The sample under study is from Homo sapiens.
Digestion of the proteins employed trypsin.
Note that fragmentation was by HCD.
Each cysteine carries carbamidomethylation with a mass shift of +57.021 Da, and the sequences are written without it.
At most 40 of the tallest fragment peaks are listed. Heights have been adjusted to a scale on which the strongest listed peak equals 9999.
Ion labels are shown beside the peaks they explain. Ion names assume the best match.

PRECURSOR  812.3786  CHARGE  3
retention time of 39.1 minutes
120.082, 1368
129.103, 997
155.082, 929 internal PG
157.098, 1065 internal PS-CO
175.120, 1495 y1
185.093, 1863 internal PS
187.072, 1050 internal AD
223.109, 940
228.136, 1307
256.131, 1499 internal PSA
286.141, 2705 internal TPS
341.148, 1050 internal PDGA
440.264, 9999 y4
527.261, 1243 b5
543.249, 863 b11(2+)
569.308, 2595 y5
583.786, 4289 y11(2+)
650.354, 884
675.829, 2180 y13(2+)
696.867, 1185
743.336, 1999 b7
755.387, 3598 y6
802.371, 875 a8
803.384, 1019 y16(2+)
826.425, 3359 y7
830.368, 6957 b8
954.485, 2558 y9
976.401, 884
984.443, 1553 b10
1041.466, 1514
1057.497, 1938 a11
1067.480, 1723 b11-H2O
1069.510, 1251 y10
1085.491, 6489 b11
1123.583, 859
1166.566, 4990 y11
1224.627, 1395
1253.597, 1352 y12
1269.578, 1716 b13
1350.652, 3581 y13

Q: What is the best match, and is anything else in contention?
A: RPSADSESPGTPSPDGAAWEPPAR (confidence 99%)

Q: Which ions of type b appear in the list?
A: b5, b7, b8, b10, b11 and b13.

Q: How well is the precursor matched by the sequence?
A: Theoretical m/z = 812.3789, thus error = -0.4 ppm.

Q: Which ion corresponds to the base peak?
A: m/z 440.264 is y4: the last 4 residues (PPAR), charge 1+.